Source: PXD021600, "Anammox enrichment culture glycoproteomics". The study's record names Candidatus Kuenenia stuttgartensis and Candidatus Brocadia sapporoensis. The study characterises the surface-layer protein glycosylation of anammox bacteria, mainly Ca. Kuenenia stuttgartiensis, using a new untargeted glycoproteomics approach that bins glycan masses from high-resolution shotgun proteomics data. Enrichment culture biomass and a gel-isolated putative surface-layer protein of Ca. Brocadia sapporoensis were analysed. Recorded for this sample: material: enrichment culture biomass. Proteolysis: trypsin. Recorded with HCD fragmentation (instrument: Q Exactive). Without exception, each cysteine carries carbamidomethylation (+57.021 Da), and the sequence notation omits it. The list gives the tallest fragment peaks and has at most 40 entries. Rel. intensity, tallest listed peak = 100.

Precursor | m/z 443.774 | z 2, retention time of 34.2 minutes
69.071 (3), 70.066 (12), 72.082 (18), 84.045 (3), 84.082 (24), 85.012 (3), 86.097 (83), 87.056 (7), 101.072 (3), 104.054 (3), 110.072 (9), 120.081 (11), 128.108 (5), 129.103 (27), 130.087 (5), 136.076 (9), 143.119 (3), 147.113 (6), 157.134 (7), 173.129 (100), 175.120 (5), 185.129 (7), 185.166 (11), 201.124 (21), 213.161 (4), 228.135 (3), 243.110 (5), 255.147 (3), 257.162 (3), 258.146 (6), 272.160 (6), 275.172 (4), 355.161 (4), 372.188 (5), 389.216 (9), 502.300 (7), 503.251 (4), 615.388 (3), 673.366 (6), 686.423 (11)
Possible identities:
1. SIALLNQK (very strong)
Matched intensity: 76% | Bond coverage: 6 of 7 | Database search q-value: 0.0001 | Neutral mass: 885.533 Da | Residues whose order the peaks leave open: S1-I2
Explained peaks:
69.071 3 none
70.066 12 none
72.082 18 none
84.045 3 immonium Q-NH3
84.082 24 immonium K-NH3
85.012 3 none
86.097 83 immonium L/I
87.056 7 immonium N
101.072 3 immonium Q
104.054 3 none
110.072 9 none
120.081 11 none
128.108 5 none
129.103 27 y1-H2O+
130.087 5 y1-NH3+
136.076 9 none
143.119 3 none
147.113 6 y1+
157.134 7 IA-CO internal
173.129 100 a2+
175.120 5 none
185.129 7 IA internal
185.166 11 none
201.124 21 b2+
213.161 4 none
228.135 3 LN internal
243.110 5 NQ internal
255.147 3 none
257.162 3 y2-H2O+
258.146 6 y2-NH3+
272.160 6 b3+
275.172 4 y2+
355.161 4 none
372.188 5 y3-NH3+
389.216 9 y3+
502.300 7 y4+
503.251 4 none
615.388 3 y5+
673.366 6 none
686.423 11 y6+